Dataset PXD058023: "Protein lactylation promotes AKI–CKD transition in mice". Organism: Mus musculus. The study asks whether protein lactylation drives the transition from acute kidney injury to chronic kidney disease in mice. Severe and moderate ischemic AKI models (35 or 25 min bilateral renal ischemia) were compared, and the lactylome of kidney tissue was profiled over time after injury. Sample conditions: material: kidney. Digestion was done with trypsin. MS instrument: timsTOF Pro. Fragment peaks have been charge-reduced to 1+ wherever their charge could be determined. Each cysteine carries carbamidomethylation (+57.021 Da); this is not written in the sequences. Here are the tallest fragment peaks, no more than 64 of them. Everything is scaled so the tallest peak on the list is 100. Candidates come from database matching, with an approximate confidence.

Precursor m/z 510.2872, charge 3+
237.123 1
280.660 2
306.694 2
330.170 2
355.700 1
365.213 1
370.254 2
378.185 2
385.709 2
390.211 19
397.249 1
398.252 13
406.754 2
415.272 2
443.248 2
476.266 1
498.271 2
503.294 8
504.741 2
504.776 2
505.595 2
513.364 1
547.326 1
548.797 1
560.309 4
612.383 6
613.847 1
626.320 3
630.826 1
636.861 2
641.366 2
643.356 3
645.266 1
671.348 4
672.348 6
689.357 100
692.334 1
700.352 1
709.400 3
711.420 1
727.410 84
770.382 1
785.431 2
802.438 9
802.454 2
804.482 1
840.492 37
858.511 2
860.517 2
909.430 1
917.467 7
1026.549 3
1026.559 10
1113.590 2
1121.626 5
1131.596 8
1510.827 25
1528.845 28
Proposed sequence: RLQK[hydroxyisobutyryl]DLEGLSQR
Certainty: very likely
Modifications: hydroxyisobutyrylation on K4 | Error: +1.9 ppm | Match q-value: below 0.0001 | Measured neutral mass: 1527.840 Da | Stretches of unproven order: R1-Q3, Q11-R12
Marked peaks: 390.211 = y3 +SQR | 503.294 = y4 +L | 560.309 = y5 +G | 280.660 = y5^2 | 689.357 = y6 +E | 802.438 = y7 +L | 917.467 = y8 +D | 1131.596 = y9 +K[hydroxyisobutyryl] | 398.252 = b3 +RLQ | 612.383 = b4 +K[hydroxyisobutyryl] | 306.694 = b4^2 | 727.410 = b5 +D | 840.492 = b6 +L | 1026.559 = b8 +EG | 613.847 = b10^2 +LS | 671.348 = y6-H2O | 1113.590 = y9-H2O | 709.400 = b5-H2O | 355.700 = b5-NH3^2 | 476.266 = b7-H2O^2 | 504.776 = b8-H2O^2 | 1121.626 = b9-H2O | 370.254 = a3 | 1528.845 = precursor | 443.248 = internal K[hydroxyisobutyryl]DL